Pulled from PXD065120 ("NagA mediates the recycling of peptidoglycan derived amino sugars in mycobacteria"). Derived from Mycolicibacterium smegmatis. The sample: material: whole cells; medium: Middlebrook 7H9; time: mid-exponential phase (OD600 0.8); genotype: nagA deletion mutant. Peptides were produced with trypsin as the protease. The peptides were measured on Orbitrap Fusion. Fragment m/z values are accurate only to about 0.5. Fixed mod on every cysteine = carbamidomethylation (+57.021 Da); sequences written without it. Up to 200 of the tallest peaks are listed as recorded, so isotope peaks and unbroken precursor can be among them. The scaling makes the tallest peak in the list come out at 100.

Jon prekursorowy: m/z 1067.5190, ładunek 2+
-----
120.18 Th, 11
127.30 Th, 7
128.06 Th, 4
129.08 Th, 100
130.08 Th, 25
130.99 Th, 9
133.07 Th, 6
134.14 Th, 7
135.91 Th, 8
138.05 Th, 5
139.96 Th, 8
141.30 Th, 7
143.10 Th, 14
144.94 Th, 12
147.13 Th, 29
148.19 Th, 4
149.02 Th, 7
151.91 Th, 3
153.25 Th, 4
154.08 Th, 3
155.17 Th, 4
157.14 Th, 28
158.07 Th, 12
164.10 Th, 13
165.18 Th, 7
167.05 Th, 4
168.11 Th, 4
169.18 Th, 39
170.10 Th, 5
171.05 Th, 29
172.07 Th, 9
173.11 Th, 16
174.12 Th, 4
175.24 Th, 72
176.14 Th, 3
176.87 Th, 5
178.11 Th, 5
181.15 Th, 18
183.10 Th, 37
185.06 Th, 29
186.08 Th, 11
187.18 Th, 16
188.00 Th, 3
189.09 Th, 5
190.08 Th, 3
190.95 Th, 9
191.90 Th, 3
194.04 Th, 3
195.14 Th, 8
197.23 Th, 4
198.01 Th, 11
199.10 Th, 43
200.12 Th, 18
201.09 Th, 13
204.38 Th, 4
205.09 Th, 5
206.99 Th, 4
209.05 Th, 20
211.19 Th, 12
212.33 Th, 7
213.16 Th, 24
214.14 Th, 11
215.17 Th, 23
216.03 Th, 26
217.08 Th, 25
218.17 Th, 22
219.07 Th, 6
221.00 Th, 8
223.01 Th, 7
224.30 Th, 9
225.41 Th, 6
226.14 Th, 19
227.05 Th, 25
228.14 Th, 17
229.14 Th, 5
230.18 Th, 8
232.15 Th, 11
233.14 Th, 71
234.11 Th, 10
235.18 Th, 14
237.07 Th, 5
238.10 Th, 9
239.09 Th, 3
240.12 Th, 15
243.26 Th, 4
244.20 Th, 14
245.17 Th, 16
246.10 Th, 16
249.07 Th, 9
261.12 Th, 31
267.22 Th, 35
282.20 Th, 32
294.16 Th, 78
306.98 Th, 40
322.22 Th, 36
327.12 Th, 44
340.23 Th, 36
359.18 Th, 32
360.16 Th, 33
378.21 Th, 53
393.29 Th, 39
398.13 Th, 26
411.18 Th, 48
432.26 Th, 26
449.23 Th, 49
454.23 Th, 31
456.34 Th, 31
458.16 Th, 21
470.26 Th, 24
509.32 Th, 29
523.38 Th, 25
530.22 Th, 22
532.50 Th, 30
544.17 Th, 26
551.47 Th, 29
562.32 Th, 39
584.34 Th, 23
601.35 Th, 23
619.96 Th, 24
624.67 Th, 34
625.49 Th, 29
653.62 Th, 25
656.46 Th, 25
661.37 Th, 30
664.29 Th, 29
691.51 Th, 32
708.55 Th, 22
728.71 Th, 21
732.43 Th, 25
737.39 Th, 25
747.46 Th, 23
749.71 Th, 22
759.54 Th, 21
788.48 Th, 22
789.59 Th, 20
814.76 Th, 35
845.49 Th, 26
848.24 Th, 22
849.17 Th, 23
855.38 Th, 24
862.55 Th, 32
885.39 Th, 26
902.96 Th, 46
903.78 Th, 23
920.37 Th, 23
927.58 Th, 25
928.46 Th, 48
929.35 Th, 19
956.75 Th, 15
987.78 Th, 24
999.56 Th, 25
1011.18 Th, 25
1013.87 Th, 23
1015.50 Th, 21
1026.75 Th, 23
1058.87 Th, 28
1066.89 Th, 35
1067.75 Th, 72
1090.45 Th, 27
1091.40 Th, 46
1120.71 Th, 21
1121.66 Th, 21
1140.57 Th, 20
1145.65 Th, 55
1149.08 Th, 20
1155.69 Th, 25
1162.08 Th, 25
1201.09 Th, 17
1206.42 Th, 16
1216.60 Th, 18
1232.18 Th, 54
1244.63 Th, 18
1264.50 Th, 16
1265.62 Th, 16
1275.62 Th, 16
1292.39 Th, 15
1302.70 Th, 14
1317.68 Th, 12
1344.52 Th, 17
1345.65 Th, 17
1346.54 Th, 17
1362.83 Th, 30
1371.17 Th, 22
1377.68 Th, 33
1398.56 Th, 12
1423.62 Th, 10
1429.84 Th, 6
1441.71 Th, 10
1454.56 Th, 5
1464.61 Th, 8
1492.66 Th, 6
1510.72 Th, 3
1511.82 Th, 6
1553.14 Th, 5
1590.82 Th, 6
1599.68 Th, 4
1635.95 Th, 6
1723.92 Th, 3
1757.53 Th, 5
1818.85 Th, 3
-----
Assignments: 147.13 y1 +K; 378.21 y3 +AC; 449.23 y4 +A; 562.32 y5 +I; 661.37 y6 +V; 732.43 y7 +A; 1145.65 y11; 1723.92 y17; 862.55 y17 2+; 227.05 b2 +EP; 340.23 b3 +L; 411.18 b4 +A; 129.08 y1-H2O; 360.16 y3-H2O; 432.26 y4-NH3; 209.05 b2-H2O; 322.22 b3-H2O; 393.29 b4-H2O; 199.10 a2
Peptide candidates:
  EPLAPYGSSSPAMNAVIAACK (firm)
Modifications: only the fixed ones | Formula: C92H148N24O30S2 | Calculated monoisotopic mass: 2133.0235 Da | Precursor mass error: -0.0 ppm | From protein: Adenosylmethionine--8-amino-7-oxononanoate transaminase (MSMEG_2450, A0QV52) | Taxon: Mycolicibacterium smegmatis | Order taken from the database: E1-P2, P5-S10, P11-N14, A19-C20